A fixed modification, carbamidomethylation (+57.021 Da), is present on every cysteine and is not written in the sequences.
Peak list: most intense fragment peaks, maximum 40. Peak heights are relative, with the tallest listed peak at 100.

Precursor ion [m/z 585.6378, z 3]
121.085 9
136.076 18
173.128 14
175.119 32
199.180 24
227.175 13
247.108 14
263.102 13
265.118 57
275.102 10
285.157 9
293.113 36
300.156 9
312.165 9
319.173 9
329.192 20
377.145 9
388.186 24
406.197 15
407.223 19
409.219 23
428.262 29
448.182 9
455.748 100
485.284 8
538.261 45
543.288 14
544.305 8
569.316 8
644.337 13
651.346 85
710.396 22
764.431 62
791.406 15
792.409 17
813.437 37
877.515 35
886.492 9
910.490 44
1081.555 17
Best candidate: GGFDAIIGNPPFLHGSR (confidence 99%)
Elemental formula: C80H119N23O22
Mass error: +0.9 ppm
Bond coverage: 8 of 16
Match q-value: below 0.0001
Taxon: Frankia alni
Order taken from the database: G1-D4, G8-N9, P11-F12, L13-H14, G15-S16
Fragment assignments:
- 175.119: y1
- 285.157: internal IGN
- 300.156: internal DAI
- 319.173: y3
- 377.145: b4
- 407.223: y7++
- 448.182: b5
- 455.748: y8++
- 569.316: y5
- 813.437: y7
- 910.490: y8
- 1081.555: y10
Likely co-fragmented peptide: TNDNVADMVFTDVPGR (3+), giving y3 329.192, y4 428.262, y5 543.288, y6 644.337, y7 791.406

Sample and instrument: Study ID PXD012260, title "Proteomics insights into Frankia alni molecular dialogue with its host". Taxonomy: Frankia alni ACN14a. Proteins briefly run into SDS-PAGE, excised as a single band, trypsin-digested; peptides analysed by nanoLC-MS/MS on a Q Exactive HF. Conditions of this sample: strain: ACN14a. Protein cleavage by trypsin.